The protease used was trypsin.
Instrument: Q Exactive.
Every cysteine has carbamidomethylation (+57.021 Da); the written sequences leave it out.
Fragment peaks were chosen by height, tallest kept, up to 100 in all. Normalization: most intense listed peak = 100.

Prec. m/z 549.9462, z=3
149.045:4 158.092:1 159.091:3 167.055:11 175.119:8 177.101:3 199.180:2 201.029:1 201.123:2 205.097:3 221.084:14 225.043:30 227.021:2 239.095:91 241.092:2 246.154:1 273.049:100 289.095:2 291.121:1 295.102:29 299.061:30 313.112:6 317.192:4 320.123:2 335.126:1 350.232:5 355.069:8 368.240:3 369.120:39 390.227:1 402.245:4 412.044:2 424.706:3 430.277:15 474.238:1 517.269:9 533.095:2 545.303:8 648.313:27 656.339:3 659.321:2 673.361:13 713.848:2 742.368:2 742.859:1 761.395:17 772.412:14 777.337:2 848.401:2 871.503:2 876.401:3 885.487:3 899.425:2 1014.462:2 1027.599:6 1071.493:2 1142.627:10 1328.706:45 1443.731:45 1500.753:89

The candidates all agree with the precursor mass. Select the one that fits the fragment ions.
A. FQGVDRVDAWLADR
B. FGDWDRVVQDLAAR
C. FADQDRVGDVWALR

Candidate B. Matched b and y fragment ions: 2 for A, 16 for B and 2 for C.

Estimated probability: 99%
Identified fragments:
1500.753 → y(13)
1328.706 → y(11)
1443.731 → y(12)
430.277 → y(4)
673.361 → y(6)
1142.627 → y(10)
545.303 → y(5)
175.119 → y(1)
1027.599 → y(9)
317.192 → y(3)
177.101 → a(2)
159.091 → imm. W
205.097 → b(2)
876.401 → b(7)
656.339 → y(6)-NH3
742.368 → y(13)-NH3(2+)
320.123 → b(3)
871.503 → y(8)
848.401 → a(7)
777.337 → b(6)
246.154 → y(2)
158.092 → y(1)-NH3